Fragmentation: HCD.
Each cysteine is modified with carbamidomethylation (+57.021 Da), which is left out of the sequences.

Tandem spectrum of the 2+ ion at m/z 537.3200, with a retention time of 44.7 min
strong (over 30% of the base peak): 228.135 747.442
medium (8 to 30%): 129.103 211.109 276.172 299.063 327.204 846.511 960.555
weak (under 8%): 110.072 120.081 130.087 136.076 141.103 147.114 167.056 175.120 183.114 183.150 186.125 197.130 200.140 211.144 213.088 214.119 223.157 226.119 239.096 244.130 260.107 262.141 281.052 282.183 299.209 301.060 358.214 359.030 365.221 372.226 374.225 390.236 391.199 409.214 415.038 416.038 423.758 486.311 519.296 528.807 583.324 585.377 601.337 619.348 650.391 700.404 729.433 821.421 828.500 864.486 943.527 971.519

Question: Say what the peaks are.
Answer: y1 +K = 147.114, y2 +D = 262.141, y3 +K = 390.236, y5 +IF = 650.391, y6 +P = 747.442, y6(2+) = 374.225, y7 +V = 846.511, y7(2+) = 423.758, y8 +N = 960.555, b2 +IN = 228.135, b3 +V = 327.204, y1-18 = 129.103, y1-17 = 130.087, y2-18 = 244.130, y3-18 = 372.226, y4-18 = 519.296, y6-18 = 729.433, y6-18(2+) = 365.221, y7-18 = 828.500, y8-17 = 943.527, b2-17 = 211.109, a2 = 200.140, a3 = 299.209, precursor-17(2+) = 528.807, int(PI-28) = 183.150, int(NV-28) = 186.125, int(VP) = 197.130, int(PI) = 211.144, int(NV) = 214.119, int(FK) = 276.172, int(PIF) = 358.214, int(FKD) = 391.199, int(PIFK) = 486.311, int(PIFKD) = 601.337, immonium F = 120.081

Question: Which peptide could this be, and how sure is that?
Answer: INVPIFKDK [90%]

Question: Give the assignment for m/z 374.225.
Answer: The annotation at m/z 374.225 is y6(2+), which stands for the last 6 residues (PIFKDK), charge 2+.

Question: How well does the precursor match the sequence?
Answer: Using the theoretical m/z of 537.3213, one obtains an error of -2.5 ppm.

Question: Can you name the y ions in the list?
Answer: y1, y2, y3, y5, y6, y7 and y8.